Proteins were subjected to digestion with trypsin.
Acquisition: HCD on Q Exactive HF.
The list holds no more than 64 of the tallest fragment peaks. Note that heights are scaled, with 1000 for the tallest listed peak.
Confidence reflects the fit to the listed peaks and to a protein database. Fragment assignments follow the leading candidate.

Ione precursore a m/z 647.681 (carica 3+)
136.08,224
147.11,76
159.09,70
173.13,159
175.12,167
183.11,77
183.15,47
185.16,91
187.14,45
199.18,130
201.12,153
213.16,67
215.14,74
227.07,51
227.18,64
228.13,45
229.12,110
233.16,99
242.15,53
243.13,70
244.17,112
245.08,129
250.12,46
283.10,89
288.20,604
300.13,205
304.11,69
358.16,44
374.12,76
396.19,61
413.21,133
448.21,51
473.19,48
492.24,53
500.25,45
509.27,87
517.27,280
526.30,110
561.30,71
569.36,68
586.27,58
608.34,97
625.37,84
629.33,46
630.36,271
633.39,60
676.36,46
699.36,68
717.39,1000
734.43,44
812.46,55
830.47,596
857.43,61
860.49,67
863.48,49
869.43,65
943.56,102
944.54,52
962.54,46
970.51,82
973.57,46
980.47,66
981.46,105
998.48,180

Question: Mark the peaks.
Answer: y(1) +R at 175.12; y(2) +L at 288.20; y(4) +ND at 517.27; y(5) +I at 630.36; y(6) +S at 717.39; y(7) +L at 830.47; y(8) +I at 943.56; b(3) +NGQ at 300.13; b(4) +L at 413.21; b(5) +L at 526.30; b(6) +V at 625.37; b(8) +ED at 869.43; b(9) +E at 998.48; y(4)-NH3 at 500.25; y(7)-H2O at 812.46; b(3)-NH3 at 283.10; b(4)-NH3 at 396.19; b(5)-NH3 at 509.27; b(6)-NH3 at 608.34; b(9)-H2O at 980.47; b(9)-NH3 at 981.46; LS-CO internal at 173.13; LS-H2O internal at 183.11; LV-CO internal at 185.16; LL-CO internal at 199.18; LS internal at 201.12; LV internal at 213.16; EI-CO internal at 215.14; ED-H2O internal at 227.07; LL internal at 227.18; IN internal at 228.13; VE internal at 229.12; QL internal at 242.15; EI internal at 243.13; ED internal at 245.08; DEI internal at 358.16; EDE internal at 374.12; VEDE internal at 473.19

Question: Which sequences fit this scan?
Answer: NGQLLVEDEILSINDLR
Assignment confidence: 99%
Alternatives: none close

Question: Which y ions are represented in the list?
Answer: y1, y2, y4, y5, y6, y7 and y8.